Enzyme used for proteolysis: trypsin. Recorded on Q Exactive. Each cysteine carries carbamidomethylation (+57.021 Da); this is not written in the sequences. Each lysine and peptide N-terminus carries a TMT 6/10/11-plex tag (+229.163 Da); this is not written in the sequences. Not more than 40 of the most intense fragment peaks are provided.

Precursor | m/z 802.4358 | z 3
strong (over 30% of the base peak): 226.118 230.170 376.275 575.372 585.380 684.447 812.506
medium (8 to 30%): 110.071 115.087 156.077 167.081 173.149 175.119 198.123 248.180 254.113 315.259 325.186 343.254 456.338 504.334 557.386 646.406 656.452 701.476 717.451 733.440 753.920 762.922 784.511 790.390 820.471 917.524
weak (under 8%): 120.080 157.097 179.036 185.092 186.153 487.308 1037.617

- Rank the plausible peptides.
  LLEVQPQVANS[Phospho]PSSAAQK [very high, 99%]

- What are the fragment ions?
  230.170 tag ion
585.380 b3
812.506 b5
376.275 y1
684.447 b4
226.118 int. QP
575.372 y3
343.254 b1
456.338 b2
504.334 y2
917.524 y7
733.440 y5
646.406 y4
315.259 a1
784.511 a5
820.471 y6
557.386 a3
167.081 int. PS-H2O
325.186 int. VQP
656.452 a4
198.123 int. QP-CO
487.308 y2-NH3
185.092 int. PS
1037.617 b7
157.097 int. PS-CO

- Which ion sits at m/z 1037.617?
  m/z 1037.617, ion b7, the first 7 residues (LLEVQPQ), charge 1+.

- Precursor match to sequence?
  The m/z should be 802.4329 in theory, so the error is +3.6 ppm.

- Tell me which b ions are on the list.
  b1, b2, b3, b4, b5 and b7.

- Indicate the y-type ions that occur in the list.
  y1, y2, y3, y4, y5, y6 and y7.